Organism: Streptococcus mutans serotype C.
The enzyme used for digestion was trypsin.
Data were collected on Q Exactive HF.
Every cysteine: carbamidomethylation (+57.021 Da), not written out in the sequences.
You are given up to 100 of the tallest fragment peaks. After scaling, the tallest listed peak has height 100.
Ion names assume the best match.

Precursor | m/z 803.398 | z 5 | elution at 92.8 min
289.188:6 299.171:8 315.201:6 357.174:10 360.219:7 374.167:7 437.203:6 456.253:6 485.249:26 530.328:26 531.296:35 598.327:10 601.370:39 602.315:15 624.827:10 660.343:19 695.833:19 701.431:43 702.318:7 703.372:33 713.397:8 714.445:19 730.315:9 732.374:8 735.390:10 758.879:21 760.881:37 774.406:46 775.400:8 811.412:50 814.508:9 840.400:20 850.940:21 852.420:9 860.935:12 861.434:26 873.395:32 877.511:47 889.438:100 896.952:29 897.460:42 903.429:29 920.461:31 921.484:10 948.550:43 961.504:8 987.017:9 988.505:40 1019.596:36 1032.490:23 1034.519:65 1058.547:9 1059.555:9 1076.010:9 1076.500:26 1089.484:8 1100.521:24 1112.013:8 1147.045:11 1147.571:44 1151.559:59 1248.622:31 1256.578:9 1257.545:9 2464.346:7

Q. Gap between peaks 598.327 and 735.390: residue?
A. Difference 137.063, in line with histidine (H) (residue mass 137.059).

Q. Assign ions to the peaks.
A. 485.249 y3; 598.327 y4; 735.390 y5; 920.461 y7; 1034.519 y8; 624.827 y10++; 732.374 y12++; 760.881 y13++; 811.412 y14++; 860.935 y15++; 531.296 b4; 660.343 b5; 903.429 b7; 1032.490 b8; 1089.484 b9; 758.879 b12++; 840.400 b13++; 896.952 b14++; 1076.010 b18++; 1147.045 b20++; 852.420 y15-NH3++; 299.171 internal GAAV; 357.174 internal IEN; 374.167 internal TGSQ; 897.460 b14++ iso1

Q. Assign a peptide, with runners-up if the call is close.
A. NRFIENEEGKWLYLGEDGAAVTGSQTINGQHLYFR - almost certain